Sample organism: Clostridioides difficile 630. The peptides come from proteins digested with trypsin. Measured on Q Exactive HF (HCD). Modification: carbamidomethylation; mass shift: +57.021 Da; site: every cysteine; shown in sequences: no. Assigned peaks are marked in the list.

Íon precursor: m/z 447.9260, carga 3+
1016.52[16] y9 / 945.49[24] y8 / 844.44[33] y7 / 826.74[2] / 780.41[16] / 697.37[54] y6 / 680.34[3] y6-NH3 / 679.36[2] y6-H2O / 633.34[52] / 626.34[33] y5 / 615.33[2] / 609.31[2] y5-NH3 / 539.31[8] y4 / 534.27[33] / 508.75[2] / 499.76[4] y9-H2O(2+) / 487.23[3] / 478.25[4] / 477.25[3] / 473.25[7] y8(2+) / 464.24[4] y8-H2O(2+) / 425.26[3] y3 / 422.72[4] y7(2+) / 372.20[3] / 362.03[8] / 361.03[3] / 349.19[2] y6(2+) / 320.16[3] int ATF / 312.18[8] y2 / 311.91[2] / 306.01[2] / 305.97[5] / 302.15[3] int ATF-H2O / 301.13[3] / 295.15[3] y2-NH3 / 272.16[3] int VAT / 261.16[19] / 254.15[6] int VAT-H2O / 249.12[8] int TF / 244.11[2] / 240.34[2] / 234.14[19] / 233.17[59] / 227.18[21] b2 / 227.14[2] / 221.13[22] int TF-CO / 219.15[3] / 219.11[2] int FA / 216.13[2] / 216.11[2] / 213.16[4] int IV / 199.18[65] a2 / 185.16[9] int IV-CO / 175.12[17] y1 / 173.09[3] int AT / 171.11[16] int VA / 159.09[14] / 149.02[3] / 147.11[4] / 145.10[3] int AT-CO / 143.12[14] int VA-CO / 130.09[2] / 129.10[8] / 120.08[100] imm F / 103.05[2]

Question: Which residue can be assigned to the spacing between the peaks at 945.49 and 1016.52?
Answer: The gap comes to 71.03. The residue that fits is alanine (A), residue mass 71.04.

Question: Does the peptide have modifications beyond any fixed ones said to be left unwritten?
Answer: None to report.

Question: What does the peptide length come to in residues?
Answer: A total of 12 residues.

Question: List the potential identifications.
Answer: IIVATFASNIHR
Estimated probability: 99%

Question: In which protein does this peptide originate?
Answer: Ribonuclease J (rnj, Q18BF6), residues 229 to 240.

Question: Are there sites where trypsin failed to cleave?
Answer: No site was missed.